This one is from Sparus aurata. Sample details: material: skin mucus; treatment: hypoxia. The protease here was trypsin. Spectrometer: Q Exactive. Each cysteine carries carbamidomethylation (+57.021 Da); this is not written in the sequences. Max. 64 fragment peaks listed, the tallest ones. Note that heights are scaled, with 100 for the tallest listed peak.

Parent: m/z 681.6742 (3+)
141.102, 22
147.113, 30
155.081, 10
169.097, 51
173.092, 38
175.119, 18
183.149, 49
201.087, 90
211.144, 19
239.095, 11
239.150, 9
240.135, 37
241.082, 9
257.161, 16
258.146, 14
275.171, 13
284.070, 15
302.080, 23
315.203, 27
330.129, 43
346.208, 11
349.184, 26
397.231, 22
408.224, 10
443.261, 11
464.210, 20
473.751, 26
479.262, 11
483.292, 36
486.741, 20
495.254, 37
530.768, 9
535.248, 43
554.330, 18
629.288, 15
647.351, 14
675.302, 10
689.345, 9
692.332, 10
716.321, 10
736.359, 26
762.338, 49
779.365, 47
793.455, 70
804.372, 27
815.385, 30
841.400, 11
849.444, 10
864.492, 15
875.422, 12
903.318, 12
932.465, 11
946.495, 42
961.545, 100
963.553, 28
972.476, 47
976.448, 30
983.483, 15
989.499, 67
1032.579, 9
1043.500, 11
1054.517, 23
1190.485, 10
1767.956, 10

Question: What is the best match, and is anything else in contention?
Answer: VSKQEDGAPAAPISR[Deamidated]ADSSR
P(correct): 0.90

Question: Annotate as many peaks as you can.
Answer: y1 at 175.119, y3 at 349.184, y4 at 464.210, y5 at 535.248, y6 at 692.332, y7 at 779.365, y9 at 989.499, y9^2 at 495.254, y10^2 at 530.768, y15^2 at 736.359, y19^2 at 972.476, b3 at 315.203, b4 at 443.261, b8 at 815.385, b10 at 983.483, b11 at 1054.517, y6-NH3 at 675.302, y7-NH3 at 762.338, y8-NH3 at 875.422, y9-NH3^2 at 486.741, b2-H2O at 169.097, internal-APA at 240.135

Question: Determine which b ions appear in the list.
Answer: b3, b4, b8, b10 and b11.

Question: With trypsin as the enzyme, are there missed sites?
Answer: Number missed: 1, directly after K3.

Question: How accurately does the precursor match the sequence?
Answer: The calculated m/z is 681.6749, so the error is -1.0 ppm.

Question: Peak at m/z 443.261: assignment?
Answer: The ion at m/z 443.261 is b4, corresponding to the first 4 residues (VSKQ), charge 1+.